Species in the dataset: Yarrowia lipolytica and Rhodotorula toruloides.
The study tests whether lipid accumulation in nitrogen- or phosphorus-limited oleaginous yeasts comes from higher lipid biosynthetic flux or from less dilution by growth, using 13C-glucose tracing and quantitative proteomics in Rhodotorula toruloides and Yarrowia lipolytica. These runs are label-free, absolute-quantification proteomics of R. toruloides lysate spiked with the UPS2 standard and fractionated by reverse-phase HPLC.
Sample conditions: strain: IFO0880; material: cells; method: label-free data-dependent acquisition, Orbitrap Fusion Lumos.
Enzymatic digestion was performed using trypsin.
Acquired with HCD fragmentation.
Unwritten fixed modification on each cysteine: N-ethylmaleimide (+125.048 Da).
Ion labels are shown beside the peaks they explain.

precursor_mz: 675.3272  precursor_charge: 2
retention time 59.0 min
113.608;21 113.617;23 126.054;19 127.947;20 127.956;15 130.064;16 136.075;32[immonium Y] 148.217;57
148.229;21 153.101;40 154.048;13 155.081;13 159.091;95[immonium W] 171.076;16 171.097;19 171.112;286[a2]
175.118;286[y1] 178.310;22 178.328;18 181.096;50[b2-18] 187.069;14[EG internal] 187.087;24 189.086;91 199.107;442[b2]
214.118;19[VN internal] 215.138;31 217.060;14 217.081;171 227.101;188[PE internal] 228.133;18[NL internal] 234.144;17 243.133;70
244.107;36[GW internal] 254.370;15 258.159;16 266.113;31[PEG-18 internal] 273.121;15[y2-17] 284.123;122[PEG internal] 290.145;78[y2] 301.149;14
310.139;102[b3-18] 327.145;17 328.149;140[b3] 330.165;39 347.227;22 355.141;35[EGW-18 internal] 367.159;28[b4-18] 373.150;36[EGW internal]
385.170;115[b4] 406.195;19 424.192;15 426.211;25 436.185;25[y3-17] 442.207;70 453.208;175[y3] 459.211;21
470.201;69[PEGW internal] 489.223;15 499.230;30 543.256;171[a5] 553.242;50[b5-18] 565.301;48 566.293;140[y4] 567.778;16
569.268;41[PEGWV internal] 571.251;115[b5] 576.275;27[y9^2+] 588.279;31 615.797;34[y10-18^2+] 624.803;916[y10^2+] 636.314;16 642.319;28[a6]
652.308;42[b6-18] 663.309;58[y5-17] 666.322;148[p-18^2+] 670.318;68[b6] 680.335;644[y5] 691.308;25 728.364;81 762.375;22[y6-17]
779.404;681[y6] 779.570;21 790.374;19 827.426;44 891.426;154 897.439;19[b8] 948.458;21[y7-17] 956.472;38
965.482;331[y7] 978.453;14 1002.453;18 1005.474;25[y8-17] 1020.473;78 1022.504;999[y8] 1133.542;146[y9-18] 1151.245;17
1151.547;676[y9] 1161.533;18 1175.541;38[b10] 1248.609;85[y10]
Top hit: TPEGWVNLYDR - almost certain, 99%
PTMs: none
Formula: C61H88N16O19
Theoretical neutral mass: 1348.6412 Da
Measured neutral mass: 1348.640 Da
Order taken from the database: none